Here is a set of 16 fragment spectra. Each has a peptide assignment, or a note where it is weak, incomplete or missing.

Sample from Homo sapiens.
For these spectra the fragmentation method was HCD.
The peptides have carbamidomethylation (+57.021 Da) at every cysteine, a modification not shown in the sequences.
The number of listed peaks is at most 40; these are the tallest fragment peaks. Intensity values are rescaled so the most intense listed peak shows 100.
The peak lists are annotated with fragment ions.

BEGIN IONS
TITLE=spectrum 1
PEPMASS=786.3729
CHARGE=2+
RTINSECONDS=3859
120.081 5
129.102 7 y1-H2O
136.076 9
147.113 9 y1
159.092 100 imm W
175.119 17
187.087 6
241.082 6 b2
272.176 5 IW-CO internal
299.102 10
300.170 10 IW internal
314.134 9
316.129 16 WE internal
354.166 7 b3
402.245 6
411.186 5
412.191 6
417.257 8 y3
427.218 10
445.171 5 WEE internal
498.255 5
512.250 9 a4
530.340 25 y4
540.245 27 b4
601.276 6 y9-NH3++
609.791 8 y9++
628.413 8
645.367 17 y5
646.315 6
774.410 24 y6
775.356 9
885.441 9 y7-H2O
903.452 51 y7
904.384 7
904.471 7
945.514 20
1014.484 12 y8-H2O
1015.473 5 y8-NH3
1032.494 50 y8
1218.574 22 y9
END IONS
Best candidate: (-17.03)-QEIWEEEDLNRK
Chance of being right: 0.99
Formula: C68H102N18O25
Calculated mass: 1570.7264 Da

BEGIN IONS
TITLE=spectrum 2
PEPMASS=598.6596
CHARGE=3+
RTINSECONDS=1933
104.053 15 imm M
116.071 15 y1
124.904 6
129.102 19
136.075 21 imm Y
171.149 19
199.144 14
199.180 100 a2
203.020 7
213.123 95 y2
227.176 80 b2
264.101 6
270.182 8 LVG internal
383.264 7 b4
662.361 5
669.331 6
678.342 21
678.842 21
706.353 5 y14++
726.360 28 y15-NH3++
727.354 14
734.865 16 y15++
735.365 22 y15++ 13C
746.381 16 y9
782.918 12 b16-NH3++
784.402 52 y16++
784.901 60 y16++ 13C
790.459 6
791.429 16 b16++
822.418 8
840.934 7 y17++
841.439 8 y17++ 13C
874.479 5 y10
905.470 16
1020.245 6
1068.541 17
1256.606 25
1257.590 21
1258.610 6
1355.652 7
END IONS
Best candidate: ILVGMYDKKPAGPGPGPP
Chance of being right: 0.90
Formula: C83H132N20O22S
Calculated mass: 1792.9546 Da

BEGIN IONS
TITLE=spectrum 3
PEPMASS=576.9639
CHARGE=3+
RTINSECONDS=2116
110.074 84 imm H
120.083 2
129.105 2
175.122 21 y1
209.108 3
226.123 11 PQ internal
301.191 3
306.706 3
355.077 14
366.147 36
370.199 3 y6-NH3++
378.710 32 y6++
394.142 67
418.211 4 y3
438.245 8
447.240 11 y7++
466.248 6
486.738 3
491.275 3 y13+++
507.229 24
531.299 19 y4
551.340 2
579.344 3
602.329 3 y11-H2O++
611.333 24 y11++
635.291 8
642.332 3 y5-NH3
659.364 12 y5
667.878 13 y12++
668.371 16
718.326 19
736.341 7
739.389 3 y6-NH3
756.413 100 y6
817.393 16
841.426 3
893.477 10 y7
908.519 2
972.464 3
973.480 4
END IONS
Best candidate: EAGHLAGTVHPQLQDR
Chance of being right: 0.90
Formula: C73H117N25O24
Calculated mass: 1727.8703 Da

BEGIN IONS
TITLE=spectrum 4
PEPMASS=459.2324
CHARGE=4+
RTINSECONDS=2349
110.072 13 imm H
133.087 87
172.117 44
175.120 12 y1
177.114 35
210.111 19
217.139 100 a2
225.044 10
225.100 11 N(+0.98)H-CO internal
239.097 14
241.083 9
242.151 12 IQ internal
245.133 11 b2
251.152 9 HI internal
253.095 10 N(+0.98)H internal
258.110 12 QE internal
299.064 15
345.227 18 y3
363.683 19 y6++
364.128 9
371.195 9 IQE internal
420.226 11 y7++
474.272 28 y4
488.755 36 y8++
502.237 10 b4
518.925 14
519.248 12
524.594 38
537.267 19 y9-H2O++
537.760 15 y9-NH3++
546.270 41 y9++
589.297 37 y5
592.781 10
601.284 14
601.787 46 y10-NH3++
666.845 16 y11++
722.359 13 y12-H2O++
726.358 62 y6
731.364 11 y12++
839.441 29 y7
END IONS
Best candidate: MIQELQN(+0.98)HIHDEGLR
Chance of being right: 0.95
Formula: C77H124N24O26S
Calculated mass: 1832.8839 Da

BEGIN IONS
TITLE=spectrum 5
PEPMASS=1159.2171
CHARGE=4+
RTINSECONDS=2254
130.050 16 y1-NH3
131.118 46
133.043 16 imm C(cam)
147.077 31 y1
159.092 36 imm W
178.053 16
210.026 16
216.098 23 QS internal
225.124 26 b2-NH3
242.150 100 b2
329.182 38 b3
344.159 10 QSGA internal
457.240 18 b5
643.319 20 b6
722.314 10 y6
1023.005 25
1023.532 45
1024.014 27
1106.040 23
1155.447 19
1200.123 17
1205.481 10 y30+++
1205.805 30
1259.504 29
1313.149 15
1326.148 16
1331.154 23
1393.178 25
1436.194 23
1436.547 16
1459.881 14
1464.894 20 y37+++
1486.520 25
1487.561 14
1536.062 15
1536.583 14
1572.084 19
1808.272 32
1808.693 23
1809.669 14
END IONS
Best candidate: LQSGAWGCCPFTQAVCCEDHIHCCPAGFTCDTQKGTCEQ
Chance of being right: 0.60

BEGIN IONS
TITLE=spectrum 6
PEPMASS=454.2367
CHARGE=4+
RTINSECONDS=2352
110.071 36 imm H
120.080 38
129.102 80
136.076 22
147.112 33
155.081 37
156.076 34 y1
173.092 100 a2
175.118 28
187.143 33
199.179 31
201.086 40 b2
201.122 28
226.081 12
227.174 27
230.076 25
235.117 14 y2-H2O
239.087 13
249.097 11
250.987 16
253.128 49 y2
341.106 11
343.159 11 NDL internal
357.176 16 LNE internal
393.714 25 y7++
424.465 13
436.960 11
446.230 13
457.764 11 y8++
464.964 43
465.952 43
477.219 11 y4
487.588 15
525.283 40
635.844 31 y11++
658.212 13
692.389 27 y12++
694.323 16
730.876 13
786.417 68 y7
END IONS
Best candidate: AENDLNELKPLVHSPH with an M+1 precursor
Chance of being right: 0.90
Formula: C79H125N23O26
Calculated mass: 1811.9166 Da

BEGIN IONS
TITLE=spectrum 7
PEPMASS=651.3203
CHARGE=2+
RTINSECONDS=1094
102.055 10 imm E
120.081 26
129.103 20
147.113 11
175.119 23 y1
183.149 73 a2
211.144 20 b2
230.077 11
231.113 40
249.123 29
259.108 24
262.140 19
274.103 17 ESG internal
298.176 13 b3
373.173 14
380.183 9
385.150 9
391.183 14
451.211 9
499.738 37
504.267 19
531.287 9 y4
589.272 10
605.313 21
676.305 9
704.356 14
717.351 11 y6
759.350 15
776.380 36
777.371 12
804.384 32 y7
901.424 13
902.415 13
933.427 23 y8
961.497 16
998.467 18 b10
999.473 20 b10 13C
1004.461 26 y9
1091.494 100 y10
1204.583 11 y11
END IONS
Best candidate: PISAESGEQVER
Chance of being right: 0.99
Formula: C53H88N16O22
Calculated mass: 1300.6259 Da

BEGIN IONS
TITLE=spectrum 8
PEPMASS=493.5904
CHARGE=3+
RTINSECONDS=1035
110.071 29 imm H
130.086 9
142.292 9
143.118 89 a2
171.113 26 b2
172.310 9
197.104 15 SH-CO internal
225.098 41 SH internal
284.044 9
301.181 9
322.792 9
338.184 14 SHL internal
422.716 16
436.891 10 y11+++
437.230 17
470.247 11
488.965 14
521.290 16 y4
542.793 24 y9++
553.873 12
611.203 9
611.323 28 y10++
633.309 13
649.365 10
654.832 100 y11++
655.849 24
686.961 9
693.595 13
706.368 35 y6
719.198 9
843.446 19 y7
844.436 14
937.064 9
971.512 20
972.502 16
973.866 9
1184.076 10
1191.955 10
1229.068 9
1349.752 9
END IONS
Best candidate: AVSHLQHGQFQAR
Chance of being right: 0.90
Formula: C64H99N23O18
Calculated mass: 1477.7538 Da

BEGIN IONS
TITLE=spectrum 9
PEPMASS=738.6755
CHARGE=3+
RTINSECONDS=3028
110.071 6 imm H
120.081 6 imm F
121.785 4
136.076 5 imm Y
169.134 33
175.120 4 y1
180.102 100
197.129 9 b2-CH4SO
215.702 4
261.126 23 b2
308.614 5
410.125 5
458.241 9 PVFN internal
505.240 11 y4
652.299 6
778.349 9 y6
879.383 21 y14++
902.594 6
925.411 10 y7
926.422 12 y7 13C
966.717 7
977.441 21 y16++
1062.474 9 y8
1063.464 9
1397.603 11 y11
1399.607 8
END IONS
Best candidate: IM(+15.99)PVFNVDGYHFSWTNDR
Chance of being right: 0.90
Formula: C101H140N26O29S
Calculated mass: 2213.0000 Da

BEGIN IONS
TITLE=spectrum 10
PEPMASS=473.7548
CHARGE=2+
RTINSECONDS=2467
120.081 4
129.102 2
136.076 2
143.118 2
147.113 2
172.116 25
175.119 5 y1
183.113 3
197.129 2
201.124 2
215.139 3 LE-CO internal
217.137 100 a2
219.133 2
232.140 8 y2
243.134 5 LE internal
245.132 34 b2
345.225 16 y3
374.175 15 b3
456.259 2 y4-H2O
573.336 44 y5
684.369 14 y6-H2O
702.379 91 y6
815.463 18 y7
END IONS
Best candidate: MLEVEIGR
Chance of being right: 0.99
Formula: C40H71N11O13S
Calculated mass: 945.4954 Da

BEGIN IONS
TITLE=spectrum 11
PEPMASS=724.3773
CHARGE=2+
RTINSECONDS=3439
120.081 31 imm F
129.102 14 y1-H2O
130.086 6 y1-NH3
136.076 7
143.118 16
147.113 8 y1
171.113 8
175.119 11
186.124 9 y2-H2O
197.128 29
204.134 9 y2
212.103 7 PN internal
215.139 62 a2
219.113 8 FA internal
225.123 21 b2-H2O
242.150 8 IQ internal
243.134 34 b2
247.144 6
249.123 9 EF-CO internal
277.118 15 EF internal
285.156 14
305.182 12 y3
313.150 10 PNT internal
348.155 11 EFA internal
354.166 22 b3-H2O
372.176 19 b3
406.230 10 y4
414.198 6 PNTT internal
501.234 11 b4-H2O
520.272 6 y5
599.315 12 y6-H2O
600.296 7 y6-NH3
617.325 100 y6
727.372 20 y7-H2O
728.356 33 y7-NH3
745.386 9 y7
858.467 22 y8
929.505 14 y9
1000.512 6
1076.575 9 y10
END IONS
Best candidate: ELEFAIQPNTTGK
Chance of being right: 0.99
Formula: C64H102N16O22
Calculated mass: 1446.7355 Da

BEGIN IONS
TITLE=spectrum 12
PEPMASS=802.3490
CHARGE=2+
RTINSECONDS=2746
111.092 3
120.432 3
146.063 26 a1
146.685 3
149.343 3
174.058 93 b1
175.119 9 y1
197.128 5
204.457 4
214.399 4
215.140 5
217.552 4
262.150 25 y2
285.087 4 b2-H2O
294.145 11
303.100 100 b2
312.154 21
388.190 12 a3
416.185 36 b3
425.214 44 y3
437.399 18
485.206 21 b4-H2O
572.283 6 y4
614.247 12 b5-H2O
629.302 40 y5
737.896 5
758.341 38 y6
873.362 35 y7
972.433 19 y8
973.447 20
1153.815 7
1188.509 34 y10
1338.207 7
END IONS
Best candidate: (+42.01)-MEISEVDEGFYSR
Chance of being right: 0.99
Formula: C69H102N16O26S
Calculated mass: 1602.6872 Da

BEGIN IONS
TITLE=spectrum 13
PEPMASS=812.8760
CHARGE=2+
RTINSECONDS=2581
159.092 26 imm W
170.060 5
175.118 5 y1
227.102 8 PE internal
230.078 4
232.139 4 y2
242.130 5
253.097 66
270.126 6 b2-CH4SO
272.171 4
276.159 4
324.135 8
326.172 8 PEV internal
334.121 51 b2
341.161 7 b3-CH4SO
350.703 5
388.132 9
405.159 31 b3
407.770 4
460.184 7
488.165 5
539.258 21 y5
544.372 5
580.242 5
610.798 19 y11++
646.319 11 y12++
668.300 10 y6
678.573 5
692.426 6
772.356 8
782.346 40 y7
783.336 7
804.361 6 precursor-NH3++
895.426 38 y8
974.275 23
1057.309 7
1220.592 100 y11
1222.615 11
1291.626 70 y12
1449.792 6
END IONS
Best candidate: WM(+15.99)APEVINESGYGR
Chance of being right: 0.99
Formula: C71H105N19O23S
Calculated mass: 1623.7351 Da

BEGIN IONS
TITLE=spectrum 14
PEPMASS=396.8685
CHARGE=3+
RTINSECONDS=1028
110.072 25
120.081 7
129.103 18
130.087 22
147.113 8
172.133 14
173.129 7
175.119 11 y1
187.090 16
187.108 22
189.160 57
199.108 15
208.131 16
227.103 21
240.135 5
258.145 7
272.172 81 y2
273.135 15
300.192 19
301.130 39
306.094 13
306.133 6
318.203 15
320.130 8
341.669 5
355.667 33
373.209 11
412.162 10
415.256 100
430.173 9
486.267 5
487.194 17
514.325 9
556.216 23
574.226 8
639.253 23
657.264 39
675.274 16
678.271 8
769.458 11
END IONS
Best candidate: Q(+0.98)IRDTSGGTPR
Chance of being right: 0.55
Could also be: QIRDTSGGTPR with an M+1 precursor [0.05]

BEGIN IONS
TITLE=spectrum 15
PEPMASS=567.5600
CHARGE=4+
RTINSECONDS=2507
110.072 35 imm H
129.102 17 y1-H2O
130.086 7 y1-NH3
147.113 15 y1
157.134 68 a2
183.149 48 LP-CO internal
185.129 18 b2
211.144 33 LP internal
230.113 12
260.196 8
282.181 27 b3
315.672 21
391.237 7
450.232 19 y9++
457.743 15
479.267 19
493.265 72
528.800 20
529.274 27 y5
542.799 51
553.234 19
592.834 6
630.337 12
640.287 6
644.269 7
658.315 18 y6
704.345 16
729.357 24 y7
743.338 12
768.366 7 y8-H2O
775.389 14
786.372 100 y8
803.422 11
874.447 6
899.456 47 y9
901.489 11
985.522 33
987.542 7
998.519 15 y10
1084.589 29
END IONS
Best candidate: ALPLAPN(+0.98)HLGGGAVVLGAESHASK
Chance of being right: 0.70
Could also be: ALPLAPNHLGGGAVVLGAESHASK with an M+1 precursor [0.20]

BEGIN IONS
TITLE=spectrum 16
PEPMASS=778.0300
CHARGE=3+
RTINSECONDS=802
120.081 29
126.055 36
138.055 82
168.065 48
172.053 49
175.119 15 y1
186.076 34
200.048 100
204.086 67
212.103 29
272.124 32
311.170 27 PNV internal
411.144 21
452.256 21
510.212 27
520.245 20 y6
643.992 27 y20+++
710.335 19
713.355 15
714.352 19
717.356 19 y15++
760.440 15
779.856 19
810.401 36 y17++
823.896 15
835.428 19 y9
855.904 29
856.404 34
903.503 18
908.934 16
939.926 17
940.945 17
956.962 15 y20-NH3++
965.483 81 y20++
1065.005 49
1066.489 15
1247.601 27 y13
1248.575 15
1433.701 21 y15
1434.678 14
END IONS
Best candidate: (+42.01)-ECAPNVSVSVSTSHTTISGGGSR
Chance of being right: 0.90
Formula: C93H154N30O38S
Calculated mass: 2331.0761 Da